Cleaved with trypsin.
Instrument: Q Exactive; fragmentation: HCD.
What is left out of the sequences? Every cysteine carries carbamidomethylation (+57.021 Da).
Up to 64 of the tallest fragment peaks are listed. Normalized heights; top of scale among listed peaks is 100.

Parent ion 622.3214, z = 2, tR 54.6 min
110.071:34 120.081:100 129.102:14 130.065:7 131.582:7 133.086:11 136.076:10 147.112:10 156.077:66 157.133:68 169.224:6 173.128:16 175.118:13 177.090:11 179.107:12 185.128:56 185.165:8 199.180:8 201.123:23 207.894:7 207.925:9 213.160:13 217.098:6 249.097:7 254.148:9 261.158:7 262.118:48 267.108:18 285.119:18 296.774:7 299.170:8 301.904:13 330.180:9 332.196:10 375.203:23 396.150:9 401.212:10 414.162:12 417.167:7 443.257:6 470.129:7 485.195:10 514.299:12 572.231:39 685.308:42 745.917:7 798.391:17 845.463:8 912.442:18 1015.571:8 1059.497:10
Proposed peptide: ALFNLLSAEEH 99%
PTMs: none | Chemical formula: C56H86N14O18 | Monoisotopic mass: 1242.6245 Da | Precursor mass error: +3.0 ppm | Cleavages seen: 9 of 10 | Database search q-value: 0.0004 | Precursor neutral mass: 1242.628 Da | Peptide ends: one end was not made by the enzyme | Order not fixed by the main ion series: A1-L2
Assignments:
  156.077 y1
  285.119 y2
  414.162 y3
  485.195 y4
  572.231 y5
  685.308 y6
  798.391 y7
  912.442 y8
  185.128 b2
  332.196 b3
  267.108 y2-H2O
  396.150 y3-H2O
  157.133 a2
  173.128 internal LS-CO
  201.123 internal LS
  261.158 internal LF
  262.118 internal FN
  375.203 internal LFN
  110.071 immonium H
  120.081 immonium F